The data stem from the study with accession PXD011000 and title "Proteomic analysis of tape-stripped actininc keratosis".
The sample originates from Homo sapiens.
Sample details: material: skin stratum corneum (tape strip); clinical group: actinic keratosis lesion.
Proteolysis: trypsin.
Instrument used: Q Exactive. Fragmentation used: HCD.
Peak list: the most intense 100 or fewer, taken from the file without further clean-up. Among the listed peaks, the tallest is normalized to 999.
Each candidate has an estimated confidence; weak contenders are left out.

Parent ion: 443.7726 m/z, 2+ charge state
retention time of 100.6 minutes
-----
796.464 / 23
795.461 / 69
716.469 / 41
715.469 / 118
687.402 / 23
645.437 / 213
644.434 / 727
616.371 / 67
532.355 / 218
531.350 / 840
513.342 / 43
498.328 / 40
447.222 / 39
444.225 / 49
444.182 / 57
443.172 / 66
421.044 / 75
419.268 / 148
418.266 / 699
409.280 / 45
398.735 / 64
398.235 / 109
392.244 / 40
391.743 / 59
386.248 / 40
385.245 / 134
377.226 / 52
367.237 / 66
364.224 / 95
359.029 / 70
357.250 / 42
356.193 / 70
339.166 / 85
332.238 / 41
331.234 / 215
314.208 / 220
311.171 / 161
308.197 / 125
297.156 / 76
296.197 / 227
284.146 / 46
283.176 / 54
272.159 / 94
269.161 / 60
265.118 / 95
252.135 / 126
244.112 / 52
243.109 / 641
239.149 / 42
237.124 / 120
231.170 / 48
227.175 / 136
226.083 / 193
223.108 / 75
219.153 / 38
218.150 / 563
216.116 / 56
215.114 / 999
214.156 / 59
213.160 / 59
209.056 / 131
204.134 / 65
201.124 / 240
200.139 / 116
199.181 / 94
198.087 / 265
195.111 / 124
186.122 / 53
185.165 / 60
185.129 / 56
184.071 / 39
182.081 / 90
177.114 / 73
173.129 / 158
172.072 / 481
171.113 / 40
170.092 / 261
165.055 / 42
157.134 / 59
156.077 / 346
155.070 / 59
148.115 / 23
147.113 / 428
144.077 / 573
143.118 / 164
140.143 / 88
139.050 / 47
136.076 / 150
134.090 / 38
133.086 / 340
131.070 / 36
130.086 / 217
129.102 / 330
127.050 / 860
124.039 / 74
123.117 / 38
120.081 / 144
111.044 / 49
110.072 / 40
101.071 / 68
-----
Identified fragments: 129.10 -> y1-H2O+, 130.09 -> y1-NH3+, 144.08 -> a1+, 147.11 -> y1+, 148.12 -> y1+ 13C, 157.13 -> internal AL-CO, 172.07 -> b1+, 185.13 -> internal AL, 199.18 -> internal LL-CO, 200.14 -> y2-H2O+, 201.12 -> y2-NH3+, 215.11 -> a2+, 216.12 -> a2+ 13C, 218.15 -> y2+, 219.15 -> y2+ 13C, 226.08 -> b2-NH3+, 227.18 -> internal LL, 243.11 -> b2+, 244.11 -> b2+ 13C, 272.16 -> internal SLA, 314.21 -> y3-NH3+, 331.23 -> y3+, 332.24 -> y3+ 13C, 339.17 -> b3-NH3+, 356.19 -> b3+, 385.25 -> internal ALLS, 386.25 -> internal ALLS 13C, 418.27 -> y4+, 419.27 -> y4+ 13C, 513.34 -> y5-H2O+, 531.35 -> y5+, 532.36 -> y5+ 13C, 644.43 -> y6+, 645.44 -> y6+ 13C, 715.47 -> y7+, 716.47 -> y7+ 13C
Peptide matches:
1. [+57.0215]-NALLSLAK [probable]
Precursor error: +2.6 ppm
Share of listed intensity explained: 59%
Bonds covered: 7 of 7
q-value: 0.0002
Protein match: Annexin A1 (ANXA1, P04083)
Residues the ladder does not order: none